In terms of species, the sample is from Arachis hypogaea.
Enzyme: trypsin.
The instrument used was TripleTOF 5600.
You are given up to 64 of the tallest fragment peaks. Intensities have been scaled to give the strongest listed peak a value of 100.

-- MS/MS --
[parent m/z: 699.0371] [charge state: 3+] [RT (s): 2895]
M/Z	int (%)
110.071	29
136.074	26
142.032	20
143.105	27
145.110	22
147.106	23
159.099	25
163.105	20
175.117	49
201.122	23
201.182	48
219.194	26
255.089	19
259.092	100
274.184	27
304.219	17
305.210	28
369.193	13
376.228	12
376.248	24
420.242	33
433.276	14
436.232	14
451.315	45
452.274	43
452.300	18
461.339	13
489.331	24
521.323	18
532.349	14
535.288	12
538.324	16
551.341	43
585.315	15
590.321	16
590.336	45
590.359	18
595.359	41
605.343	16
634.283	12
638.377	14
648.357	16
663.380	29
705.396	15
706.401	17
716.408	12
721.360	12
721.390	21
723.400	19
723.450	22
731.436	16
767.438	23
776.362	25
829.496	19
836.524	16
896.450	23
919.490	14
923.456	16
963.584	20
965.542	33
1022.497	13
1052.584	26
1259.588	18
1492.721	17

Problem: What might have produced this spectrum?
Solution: (itraq8)-FVSEEFSELQGHLLR
Confidence in the match: confident, 99%

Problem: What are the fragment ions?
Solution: imm(H) (110.071); y1 (175.117); cleaved tag (305.210); b1 (452.274); y4-NH3 (521.323); b2 (551.341); y5 (595.359); b3 (638.377); y6-NH3 (706.401); b5 (896.450); y8 (965.542); y9 (1052.584); b8 (1259.588)

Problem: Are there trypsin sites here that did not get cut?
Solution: No missed sites.